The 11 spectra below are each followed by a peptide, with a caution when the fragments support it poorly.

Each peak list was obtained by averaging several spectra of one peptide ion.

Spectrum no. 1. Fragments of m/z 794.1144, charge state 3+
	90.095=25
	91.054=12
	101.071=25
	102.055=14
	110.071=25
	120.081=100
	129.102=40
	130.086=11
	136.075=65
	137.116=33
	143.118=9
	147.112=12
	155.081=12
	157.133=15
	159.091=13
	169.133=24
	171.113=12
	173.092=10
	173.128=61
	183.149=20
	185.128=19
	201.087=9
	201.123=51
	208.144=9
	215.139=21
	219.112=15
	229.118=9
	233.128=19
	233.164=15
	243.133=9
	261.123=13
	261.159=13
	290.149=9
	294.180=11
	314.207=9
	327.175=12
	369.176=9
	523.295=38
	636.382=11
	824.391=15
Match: FK[Label:13C(6)15N(2)]VGPVPIFYSPYLQLPVGDK[Label:13C(6)15N(2)]
Assignment confidence: 60%
Lower-ranked matches: none found
Fragment matches: imm F = 120.081, imm Y = 136.075, y5 = 523.295, y1-H2O = 137.116, imm Q = 101.071, y3-H2O++ = 155.081, y3 = 327.175, int. PVP = 294.180, b6 = 636.382, int. PVGD = 369.176

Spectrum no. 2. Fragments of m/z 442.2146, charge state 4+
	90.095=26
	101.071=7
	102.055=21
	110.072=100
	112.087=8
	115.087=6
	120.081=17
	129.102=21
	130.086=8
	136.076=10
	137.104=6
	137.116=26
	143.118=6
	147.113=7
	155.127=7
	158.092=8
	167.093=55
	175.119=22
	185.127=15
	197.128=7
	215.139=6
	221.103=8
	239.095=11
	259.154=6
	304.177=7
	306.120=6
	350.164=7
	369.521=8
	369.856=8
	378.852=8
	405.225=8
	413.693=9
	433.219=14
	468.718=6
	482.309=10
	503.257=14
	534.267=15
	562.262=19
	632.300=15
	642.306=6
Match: RFEEHLQH[Carbamidomethyl]EAQER
Assignment confidence: 90%
Lower-ranked matches: RFEEHLQHE[Carbamidomethyl]AQER (5%)
Same sequence; the site is what is uncertain.
Fragment matches (top candidate): imm H = 110.072, y1 = 175.119, imm E = 102.055, b4 = 562.262, imm F = 120.081, y5 = 632.300, y8++ = 534.267, b3 = 433.219, y4 = 503.257, y6++ = 413.693, a3 = 405.225, imm R-NH3 = 112.087, b8+++ = 378.852, y1-NH3 = 158.092, b5++ = 350.164, imm Q = 101.071, b2 = 304.177, y7-H2O++ = 468.718

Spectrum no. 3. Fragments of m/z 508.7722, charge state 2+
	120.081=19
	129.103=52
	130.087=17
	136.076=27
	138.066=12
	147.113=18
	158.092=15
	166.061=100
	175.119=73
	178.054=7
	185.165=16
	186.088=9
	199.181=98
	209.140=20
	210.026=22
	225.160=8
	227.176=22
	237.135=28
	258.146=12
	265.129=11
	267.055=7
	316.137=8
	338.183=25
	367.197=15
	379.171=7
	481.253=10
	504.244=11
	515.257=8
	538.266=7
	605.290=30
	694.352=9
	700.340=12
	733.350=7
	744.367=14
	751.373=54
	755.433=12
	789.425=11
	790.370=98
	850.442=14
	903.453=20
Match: LLGQTS[Formyl]VDR
Assignment confidence: 95%
Lower-ranked matches: none found
Fragment matches: y7 = 790.370, a2 = 199.181, y1 = 175.119, y5 = 605.290, b2 = 227.176, y8 = 903.453, y1-NH3 = 158.092, y4 = 504.244, y6 = 733.350

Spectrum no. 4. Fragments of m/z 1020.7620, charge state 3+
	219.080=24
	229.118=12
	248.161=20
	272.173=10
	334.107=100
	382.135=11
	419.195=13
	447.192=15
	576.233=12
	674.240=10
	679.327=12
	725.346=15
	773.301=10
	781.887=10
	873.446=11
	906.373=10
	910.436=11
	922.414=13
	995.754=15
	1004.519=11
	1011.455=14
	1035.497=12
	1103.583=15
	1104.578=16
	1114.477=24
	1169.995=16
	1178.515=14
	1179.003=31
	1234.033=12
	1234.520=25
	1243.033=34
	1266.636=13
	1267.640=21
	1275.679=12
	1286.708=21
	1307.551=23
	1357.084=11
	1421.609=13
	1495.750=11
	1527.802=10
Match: SMDLEQEC[Glutathione]EQLREELNETNSETK
Assignment confidence: 99%
Lower-ranked matches: none found
Fragment matches: b3 = 334.107, y18++ = 1243.033, y17++ = 1179.003, y18-NH3++ = 1234.520, y16++ = 1114.477, b2 = 219.080, y19++ = 1307.551, y2 = 248.161, y17-H2O++ = 1169.995, y12++ = 725.346, b4 = 447.192, a4 = 419.195, y8 = 922.414, y21++ = 1421.609, y18-H2O++ = 1234.033, y6 = 679.327, y9 = 1035.497, int. DL = 229.118, b5 = 576.233, y15++ = 910.436, y13++ = 781.887

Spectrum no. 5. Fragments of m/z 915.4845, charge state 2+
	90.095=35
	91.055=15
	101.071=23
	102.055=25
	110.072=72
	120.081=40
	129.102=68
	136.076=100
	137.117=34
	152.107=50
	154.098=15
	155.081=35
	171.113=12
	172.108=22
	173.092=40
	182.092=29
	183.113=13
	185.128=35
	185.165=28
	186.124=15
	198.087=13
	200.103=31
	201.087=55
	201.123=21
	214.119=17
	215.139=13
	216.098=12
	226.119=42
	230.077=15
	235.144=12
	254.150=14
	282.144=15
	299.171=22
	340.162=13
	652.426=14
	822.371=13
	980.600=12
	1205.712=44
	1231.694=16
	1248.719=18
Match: [Carbamyl]-QAVTNPQNTLFAIK[Carbamyl]R[Carbamyl]
Assignment confidence: 60%
Lower-ranked matches: DGKINLLDLNRQQM[Oxidation]R (15%)
The evidence is split between these peptides.
Fragment matches (top candidate): imm F = 120.081, imm Q = 101.071

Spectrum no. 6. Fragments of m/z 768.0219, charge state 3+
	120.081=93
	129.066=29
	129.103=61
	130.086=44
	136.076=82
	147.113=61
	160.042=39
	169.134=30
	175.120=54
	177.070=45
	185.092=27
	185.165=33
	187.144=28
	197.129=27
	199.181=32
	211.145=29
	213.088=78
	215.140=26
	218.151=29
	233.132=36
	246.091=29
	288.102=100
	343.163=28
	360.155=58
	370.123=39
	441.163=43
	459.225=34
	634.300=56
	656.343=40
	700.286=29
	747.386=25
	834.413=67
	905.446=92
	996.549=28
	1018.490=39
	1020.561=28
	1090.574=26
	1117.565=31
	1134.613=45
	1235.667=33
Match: MNYQMITTDDALASLC[Carbamidomethyl]EAVR
Assignment confidence: 90%
Lower-ranked matches: none found
Fragment matches: y8 = 905.446, imm Y = 136.076, y7 = 834.413, y5 = 634.300, y1 = 175.120, b2 = 246.091, y6 = 747.386

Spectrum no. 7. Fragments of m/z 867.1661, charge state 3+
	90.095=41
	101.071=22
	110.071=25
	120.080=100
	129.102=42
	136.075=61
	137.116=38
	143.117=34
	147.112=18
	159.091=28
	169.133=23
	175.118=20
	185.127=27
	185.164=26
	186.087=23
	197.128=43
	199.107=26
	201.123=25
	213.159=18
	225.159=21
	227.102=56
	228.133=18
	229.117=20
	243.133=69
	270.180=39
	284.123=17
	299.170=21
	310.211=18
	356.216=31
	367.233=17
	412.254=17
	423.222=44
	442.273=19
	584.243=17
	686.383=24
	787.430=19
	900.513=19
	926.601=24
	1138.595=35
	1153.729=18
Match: ELLVVAPELTIIGLPEGNWITVSK[Label:13C(6)15N(2)]
Assignment confidence: 60%
Lower-ranked matches: none found
Fragment matches: b2 = 243.133, y1-H2O = 137.116, y10 = 1138.595, b3 = 356.216, imm W = 159.091, y4 = 442.273

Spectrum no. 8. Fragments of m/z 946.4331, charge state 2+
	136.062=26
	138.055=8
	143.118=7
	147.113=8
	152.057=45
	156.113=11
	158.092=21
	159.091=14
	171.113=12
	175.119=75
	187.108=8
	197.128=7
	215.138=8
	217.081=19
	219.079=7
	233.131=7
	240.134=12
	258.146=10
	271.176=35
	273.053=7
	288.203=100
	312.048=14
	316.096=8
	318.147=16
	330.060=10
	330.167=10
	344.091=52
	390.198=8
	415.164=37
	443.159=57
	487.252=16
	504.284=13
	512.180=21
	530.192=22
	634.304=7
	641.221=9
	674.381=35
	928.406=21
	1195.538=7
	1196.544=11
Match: VAM[Oxidation]LSY[Oxidation]STGTSGAGSDVEK
Assignment confidence: 90%
Lower-ranked matches: none found
Fragment matches: b3 = 318.147, b2 = 171.113, y2-H2O = 258.146, y1 = 147.113, a2 = 143.118, y13 = 1195.538, y6 = 634.304

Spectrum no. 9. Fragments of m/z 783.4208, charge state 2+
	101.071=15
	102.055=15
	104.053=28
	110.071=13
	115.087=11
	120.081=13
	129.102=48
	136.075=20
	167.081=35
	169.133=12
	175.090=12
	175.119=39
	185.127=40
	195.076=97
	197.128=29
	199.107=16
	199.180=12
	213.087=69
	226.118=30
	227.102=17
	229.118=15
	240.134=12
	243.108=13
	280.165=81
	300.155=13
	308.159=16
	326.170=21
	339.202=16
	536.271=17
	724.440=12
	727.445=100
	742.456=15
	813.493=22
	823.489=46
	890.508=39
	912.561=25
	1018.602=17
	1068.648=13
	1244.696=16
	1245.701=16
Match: MANQANIPVITLDR[Label:13C(6)15N(4)]
Assignment confidence: 60%
Lower-ranked matches: none found
Fragment matches: y7 = 823.489, y1 = 185.127, imm M = 104.053, imm Q = 101.071, y2 = 300.155, a2 = 175.090

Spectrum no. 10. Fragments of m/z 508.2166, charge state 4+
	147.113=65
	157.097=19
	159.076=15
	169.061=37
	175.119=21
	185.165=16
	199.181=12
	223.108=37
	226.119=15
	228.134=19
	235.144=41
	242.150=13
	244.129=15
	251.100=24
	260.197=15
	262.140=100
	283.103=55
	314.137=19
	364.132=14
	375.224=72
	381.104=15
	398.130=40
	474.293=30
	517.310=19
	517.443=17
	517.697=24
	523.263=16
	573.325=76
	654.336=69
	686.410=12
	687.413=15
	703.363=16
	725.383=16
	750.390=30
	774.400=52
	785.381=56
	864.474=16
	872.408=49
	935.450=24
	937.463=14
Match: EGNDFYHEM[Oxidation]TDSNVIDK
Assignment confidence: 90%
Lower-ranked matches: none found
Fragment matches: y2 = 262.140, y3 = 375.224, y1 = 147.113, b3-H2O = 283.103, b4-H2O = 398.130, b2-H2O = 169.061, y4 = 474.293, a2 = 159.076, y2-H2O = 244.129

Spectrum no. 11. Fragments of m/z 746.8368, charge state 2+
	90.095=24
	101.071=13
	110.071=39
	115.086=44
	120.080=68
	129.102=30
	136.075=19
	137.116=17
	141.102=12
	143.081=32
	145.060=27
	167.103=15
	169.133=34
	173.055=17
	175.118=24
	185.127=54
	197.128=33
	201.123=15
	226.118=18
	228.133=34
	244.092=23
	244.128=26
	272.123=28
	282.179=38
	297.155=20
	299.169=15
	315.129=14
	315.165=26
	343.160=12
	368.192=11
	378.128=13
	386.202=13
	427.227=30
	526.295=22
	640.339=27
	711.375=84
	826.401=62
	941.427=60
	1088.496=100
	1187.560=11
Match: AAN[Deamidated]GVF[Deamidated]DDANVQNR
Assignment confidence: 60%
Lower-ranked matches: none found
Fragment matches: imm F = 120.080, a2 = 115.086, b2 = 143.081, y1 = 175.118, b4 = 315.129, imm Q = 101.071

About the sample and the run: Derived from Escherichia coli. These are HCD spectra.